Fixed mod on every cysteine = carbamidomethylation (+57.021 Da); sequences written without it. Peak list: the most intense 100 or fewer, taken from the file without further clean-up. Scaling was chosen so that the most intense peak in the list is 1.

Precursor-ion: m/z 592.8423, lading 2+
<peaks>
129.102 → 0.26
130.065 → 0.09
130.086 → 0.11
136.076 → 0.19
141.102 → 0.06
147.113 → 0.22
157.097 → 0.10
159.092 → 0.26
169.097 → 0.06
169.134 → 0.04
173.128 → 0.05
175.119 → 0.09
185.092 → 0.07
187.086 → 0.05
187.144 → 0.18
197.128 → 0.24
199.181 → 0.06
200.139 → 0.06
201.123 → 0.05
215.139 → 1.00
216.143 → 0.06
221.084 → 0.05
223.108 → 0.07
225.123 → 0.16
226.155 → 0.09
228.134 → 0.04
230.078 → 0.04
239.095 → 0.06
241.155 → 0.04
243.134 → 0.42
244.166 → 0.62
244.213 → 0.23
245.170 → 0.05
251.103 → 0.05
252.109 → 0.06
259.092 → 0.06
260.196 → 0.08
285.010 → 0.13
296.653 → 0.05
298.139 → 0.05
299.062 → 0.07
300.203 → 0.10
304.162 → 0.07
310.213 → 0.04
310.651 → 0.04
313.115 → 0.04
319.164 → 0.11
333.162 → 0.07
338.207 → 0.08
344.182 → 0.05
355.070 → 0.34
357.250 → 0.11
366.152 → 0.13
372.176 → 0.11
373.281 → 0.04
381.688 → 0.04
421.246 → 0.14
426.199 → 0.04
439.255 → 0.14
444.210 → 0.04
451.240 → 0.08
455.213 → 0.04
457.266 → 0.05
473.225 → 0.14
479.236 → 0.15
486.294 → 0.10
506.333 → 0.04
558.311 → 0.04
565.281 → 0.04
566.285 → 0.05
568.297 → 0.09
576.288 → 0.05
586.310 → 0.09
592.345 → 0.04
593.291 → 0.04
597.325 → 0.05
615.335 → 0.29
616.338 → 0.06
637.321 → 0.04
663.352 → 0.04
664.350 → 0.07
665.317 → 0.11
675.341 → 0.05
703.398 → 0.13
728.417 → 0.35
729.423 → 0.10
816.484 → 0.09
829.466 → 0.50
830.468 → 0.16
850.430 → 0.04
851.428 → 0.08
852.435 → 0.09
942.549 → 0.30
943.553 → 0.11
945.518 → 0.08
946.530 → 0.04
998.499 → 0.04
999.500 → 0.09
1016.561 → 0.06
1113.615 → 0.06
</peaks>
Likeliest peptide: ELLTIEELPK - 0.99
Modifications: none; Calculated mass: 1183.6700 Da; Precursor error: +0.0 ppm; Backbone bonds with an ion: 8 of 9; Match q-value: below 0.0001; Source protein: Spatacsin C-terminal domain-containing protein (EHI_074150, C4M304); Residues: 1138-1147; Measured neutral mass: 1183.670 Da; Order not shown by the fragments: E1-L2
What each peak is: 129.102 y1-H2O | 130.086 y1-NH3 | 147.113 y1 | 215.139 a2 | 216.143 a2 M+1 | 225.123 b2-H2O | 226.155 y2-H2O | 243.134 b2 | 244.166 y2 | 245.170 y2 M+1 | 259.092 int(EE) | 338.207 b3-H2O | 344.182 int(TIE) | 357.250 y3 | 372.176 int(IEE) | 439.255 b4-H2O | 457.266 b4 | 473.225 int(TIEE) | 486.294 y4 | 597.325 y5-H2O | 615.335 y5 | 616.338 y5 M+1 | 728.417 y6 | 729.423 y6 M+1 | 829.466 y7 | 830.468 y7 M+1 | 942.549 y8 | 943.553 y8 M+1
Probably mixed in: GGHNIWPAEINDTLIK (3+, m/z 593.31): 252.109 b3 | 260.196 y2 | 366.152 b4 | 373.281 y3 | 479.236 b5 | 665.317 b6 | 703.398 y6 | 816.484 y7 | 1016.561 y9 | 1113.615 y10

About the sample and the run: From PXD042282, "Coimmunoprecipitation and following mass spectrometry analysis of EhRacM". The origin of the sample is Entamoeba histolytica HM-1:IMSS. The study asks which proteins bind the Rho small GTPase EhRacM, a negative regulator of macropinocytosis in Entamoeba histolytica. HA-tagged EhRacM and an empty HA vector (mock) were expressed in trophozoites, crosslinked, and immunoprecipitated with anti-HA. Three independent co-IP pairs were analysed by shotgun proteomics. Enzyme used for proteolysis: trypsin. The instrument was Orbitrap Fusion Lumos.